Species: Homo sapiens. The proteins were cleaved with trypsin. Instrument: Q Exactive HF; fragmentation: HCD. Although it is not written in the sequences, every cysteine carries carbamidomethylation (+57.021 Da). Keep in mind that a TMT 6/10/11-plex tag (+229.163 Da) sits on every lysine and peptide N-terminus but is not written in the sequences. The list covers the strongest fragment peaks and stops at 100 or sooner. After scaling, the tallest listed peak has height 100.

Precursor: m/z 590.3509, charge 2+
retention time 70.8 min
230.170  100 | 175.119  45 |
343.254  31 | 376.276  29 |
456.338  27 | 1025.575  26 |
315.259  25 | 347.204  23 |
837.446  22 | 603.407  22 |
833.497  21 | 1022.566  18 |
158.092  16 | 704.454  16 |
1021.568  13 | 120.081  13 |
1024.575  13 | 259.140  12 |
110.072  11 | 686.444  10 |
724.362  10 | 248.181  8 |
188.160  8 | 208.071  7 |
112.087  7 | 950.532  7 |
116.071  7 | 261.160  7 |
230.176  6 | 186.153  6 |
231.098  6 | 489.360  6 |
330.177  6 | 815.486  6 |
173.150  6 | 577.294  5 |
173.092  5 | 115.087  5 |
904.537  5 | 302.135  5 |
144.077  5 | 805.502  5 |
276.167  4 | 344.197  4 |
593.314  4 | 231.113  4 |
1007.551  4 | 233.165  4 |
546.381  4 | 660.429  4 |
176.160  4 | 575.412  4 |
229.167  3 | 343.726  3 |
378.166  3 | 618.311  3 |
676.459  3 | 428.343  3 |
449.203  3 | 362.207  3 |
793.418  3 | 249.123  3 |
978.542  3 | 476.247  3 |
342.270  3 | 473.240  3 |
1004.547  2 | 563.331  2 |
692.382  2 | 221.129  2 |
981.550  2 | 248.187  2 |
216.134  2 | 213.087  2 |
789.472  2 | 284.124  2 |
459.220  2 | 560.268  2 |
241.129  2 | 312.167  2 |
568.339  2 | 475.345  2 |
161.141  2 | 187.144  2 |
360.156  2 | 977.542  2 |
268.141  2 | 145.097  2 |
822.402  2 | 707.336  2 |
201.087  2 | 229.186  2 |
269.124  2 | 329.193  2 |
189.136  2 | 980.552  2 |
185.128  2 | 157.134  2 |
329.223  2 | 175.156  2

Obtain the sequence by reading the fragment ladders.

At charge 2+, a precursor m/z of 590.3509 gives a neutral mass of 1178.687 Da.

y ions in order from the C-terminus, measured from water plus a proton (19.018):
y1 175.119: +156.101 = R
y2 276.167: +101.048 = T
y3 347.204: +71.037 = A
y4 476.247: +129.043 = E
y5 577.294: +101.047 = T
y6 724.362: +147.068 = F
y7 837.446: +113.084 = L/I
Last y ion to MH+: 342.25 = L/I with the terminal +229.16

b ladder (N-terminus first), start = proton (1.007):
b1 343.254: +342.247 = L/I with the terminal +229.16
b2 456.338: +113.084 = L/I
b3 603.407: +147.069 = F
b4 704.454: +101.047 = T
b5 833.497: +129.043 = E
b6 904.537: +71.040 = A
From the last b ion to the whole peptide (MH+ - H2O): 257.15 = perhaps R + T (order unknown)

The peptide that matches is ILFTEATR, with a calculated mass of 1178.686 Da. Caveat: nothing in these steps tells L from I.

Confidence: very strong, 99%
Peak identities:
112.09,immonium R-NH3
120.08,immonium F
145.10,int AT-CO
158.09,y1-NH3
173.09,int AT
175.12,y1
201.09,int EA
213.09,int TE-H2O
221.13,int FT-CO
230.17,cleaved tag
231.10,int TE
231.11,int FT-H2O
233.17,int LF-CO
249.12,int FT
259.14,y2-NH3
261.16,int LF
276.17,y2
284.12,int TEA-H2O
302.14,int TEA
315.26,a1
329.19,y3-H2O
330.18,y3-NH3
343.25,b1
344.20,int LFT-H2O
347.20,y3
360.16,int FTE-H2O
362.21,int LFT
378.17,int FTE
428.34,a2
449.20,int FTEA
456.34,b2
459.22,y4-NH3
476.25,y4
560.27,y5-NH3
575.41,a3
577.29,y5
603.41,b3
676.46,a4
686.44,b4-H2O
704.45,b4
707.34,y6-NH3
724.36,y6
805.50,a5
815.49,b5-H2O
833.50,b5
837.45,y7
904.54,b6